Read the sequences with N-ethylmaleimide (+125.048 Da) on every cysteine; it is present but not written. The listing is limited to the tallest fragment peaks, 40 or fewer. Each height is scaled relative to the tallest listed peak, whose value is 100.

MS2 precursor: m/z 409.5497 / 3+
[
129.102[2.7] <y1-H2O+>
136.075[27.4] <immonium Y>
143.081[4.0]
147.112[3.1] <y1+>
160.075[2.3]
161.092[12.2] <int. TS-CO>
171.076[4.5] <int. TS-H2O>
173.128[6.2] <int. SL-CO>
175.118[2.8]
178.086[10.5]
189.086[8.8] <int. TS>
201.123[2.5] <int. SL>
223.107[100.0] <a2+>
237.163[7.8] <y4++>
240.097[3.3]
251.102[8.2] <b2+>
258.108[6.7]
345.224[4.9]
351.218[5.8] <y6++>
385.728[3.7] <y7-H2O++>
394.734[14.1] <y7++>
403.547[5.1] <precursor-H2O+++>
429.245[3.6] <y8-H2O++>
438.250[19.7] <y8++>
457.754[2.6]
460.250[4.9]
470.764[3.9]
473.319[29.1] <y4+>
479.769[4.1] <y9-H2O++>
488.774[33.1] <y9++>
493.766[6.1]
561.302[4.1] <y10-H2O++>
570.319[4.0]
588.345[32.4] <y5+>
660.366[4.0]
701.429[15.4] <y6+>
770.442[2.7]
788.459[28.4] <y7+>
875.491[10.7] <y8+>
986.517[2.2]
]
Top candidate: SYTSSLDGLRK - very high
Mods: none
Precursor error: -2.4 ppm
Bond coverage: 7 of 10
Precursor neutral mass: 1225.627 Da

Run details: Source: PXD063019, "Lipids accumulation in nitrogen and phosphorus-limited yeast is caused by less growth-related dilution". The study's record names Yarrowia lipolytica and Rhodotorula toruloides. Conditions of this sample: strain: IFO0880; material: cells; method: label-free data-dependent acquisition, Orbitrap Fusion Lumos. Enzyme used for proteolysis: trypsin. The peptide ions were fragmented by HCD.